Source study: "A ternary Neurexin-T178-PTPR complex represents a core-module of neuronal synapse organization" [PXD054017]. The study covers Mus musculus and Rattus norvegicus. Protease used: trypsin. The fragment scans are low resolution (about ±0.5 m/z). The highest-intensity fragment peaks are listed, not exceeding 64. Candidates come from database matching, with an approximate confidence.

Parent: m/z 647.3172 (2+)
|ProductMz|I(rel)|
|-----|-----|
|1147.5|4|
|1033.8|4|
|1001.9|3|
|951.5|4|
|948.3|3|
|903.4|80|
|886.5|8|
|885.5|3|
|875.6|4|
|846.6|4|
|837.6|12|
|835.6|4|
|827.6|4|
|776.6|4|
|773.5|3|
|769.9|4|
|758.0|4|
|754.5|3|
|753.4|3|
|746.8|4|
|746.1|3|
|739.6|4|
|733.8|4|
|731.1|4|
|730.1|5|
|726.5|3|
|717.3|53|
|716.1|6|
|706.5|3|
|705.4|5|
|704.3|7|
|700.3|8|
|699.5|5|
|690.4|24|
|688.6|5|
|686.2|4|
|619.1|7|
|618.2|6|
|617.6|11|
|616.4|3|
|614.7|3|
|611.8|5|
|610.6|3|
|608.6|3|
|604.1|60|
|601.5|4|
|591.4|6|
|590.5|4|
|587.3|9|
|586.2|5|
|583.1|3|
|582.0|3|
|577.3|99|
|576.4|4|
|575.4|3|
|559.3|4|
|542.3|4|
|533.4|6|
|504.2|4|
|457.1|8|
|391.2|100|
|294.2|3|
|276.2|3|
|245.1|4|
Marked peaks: {"294.2": "y2", "391.2": "y3", "577.3": "y4", "690.4": "y5", "837.6": "y6", "951.5": "y7", "457.1": "b4", "604.1": "b5", "717.3": "b6", "903.4": "b7", "1147.5": "b9", "276.2": "y2-H2O", "559.3": "y4-H2O", "586.2": "b5-H2O", "587.3": "b5-NH3", "700.3": "b6-NH3"}
Candidate sequences: {"[Formyl]-EANNFLWPFK": "90%"}
Modifications: formylation on the N-terminus
Elemental formula: C63H84N14O16
Matched intensity: 69%
Backbone bonds with an ion: 7 of 9